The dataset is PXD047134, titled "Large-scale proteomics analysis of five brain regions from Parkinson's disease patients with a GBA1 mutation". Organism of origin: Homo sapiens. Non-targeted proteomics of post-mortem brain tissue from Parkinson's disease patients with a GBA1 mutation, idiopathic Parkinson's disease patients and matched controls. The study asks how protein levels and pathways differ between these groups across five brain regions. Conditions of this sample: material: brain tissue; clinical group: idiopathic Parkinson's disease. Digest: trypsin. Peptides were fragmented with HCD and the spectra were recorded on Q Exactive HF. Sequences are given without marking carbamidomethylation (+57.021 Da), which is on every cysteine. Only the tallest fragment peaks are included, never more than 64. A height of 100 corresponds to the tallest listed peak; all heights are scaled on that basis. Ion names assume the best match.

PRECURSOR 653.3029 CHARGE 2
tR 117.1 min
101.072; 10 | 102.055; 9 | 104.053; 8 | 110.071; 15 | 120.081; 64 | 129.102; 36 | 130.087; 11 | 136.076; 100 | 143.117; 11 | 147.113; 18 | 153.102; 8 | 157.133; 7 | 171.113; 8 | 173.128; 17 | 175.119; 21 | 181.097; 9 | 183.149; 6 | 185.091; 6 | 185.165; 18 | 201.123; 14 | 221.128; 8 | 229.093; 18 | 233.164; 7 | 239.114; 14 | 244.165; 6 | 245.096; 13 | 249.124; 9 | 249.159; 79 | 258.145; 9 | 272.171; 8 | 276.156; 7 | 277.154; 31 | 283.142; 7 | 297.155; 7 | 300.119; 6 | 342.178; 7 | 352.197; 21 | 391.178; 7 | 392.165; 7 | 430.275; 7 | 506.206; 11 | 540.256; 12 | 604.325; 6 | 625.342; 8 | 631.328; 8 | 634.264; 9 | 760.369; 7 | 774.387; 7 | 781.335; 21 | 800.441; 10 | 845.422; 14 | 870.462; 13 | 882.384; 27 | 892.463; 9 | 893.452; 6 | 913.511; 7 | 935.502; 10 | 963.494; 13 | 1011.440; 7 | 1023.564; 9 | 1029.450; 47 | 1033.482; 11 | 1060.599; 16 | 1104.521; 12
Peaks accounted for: 147.113 = y1+ +K | 276.156 = y2+ +E | 391.178 = y3+ +D | 506.206 = y4+ +D | 634.264 = y5+ +Q | 781.335 = y6+ +F | 882.384 = y7+ +T | 1029.450 = y8+ +F | 277.154 = b2+ +LY | 129.102 = y1-H2O+ | 130.087 = y1-NH3+ | 258.145 = y2-H2O+ | 1011.440 = y8-H2O+ | 249.159 = a2+ | 221.128 = int FT-CO | 249.124 = int FT | 101.072 = Q immonium | 102.055 = E immonium | 120.081 = F immonium | 136.076 = Y immonium
Best hit: LYFTFQDDEK
Posterior probability: 99%
Calculated monoisotopic mass: 1304.5925 Da | Precursor mass error: -0.9 ppm | Cleavages seen: 8 of 9 | Precursor neutral mass: 1304.591 Da | Residues whose order the peaks leave open: L1-Y2